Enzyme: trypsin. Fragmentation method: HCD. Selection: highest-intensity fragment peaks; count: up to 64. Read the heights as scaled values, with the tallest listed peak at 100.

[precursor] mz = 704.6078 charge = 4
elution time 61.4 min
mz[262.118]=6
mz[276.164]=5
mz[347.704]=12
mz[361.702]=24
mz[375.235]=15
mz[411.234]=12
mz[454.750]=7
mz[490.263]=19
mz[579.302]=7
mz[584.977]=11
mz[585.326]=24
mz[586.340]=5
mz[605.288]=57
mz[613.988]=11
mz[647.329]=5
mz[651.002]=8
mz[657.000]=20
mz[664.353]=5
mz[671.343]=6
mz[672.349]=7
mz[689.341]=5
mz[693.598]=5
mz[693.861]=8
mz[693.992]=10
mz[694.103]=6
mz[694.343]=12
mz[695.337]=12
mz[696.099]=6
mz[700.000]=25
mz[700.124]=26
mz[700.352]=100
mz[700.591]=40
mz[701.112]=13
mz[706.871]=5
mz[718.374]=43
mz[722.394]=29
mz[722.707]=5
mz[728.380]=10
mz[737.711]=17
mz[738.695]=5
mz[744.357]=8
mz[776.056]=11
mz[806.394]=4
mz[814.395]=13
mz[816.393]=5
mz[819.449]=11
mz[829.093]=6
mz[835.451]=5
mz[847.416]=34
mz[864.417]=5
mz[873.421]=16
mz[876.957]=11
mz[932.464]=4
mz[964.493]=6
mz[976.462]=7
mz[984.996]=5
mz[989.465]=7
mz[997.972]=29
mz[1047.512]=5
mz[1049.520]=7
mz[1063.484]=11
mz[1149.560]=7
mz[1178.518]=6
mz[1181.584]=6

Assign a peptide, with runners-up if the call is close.
TIRVDHVSNYRAPKDSEEIDDVTR
Match probability: 0.99
Not ruled out: -

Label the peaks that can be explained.
m/z 276.164: y2
m/z 375.235: y3
m/z 490.263: y4
m/z 605.288: y5
m/z 718.374: y6
m/z 847.416: y7
m/z 976.462: y8
m/z 1063.484: y9
m/z 1178.518: y10
m/z 997.972: y17++
m/z 1047.512: y18++
m/z 744.357: y19+++
m/z 585.326: b5
m/z 722.394: b6
m/z 361.702: b6++
m/z 411.234: b7++
m/z 454.750: b8++
m/z 706.871: b12++
m/z 819.449: b14++
m/z 876.957: b15++
m/z 584.977: b15+++
m/z 613.988: b16+++
m/z 984.996: b17++
m/z 657.000: b17+++
m/z 1049.520: b18++
m/z 737.711: b19+++
m/z 776.056: b20+++
m/z 814.395: b21+++
m/z 989.465: y17-NH3++
m/z 700.352: parent-NH3++++

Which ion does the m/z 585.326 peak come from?
The ion observed at m/z 585.326 is b5. It represents the first 5 residues (TIRVD), charge 1+.

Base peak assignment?
At m/z 700.352 the ion is parent-NH3++++, which denotes the whole peptide after loss of ammonia.